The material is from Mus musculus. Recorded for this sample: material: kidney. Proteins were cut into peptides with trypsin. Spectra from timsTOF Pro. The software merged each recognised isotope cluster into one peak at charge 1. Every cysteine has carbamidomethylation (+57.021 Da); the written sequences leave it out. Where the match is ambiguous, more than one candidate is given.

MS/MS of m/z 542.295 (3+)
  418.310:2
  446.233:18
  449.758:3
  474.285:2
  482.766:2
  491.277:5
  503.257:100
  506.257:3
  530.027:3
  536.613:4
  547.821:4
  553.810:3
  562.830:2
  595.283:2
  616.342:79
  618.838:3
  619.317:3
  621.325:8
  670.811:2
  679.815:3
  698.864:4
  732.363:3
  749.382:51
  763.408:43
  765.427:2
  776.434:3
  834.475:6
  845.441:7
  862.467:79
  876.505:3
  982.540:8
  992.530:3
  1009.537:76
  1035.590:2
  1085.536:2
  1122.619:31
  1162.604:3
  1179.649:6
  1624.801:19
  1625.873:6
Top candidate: DKYK[hydroxyisobutyryl]QIFLGGVDR 0.65; or DK[hydroxyisobutyryl]YKQIFLGGVDR 0.25
These differ only in where the modification sits.
Neutral mass: 1623.863 Da
Assigned peaks under the best match: y5 (503.26), b6 (862.47), y6 (616.34), b7 (1009.54), b5 (749.38), y7 (763.41), b8 (1122.62), y4 (446.23), b4 (621.33), b6-17 (845.44), a6 (834.48), b9 (1179.65), b10^2 (618.84), b9-17 (1162.60), int. YK[hydroxyisobutyryl]Q (506.26), b5-17 (732.36)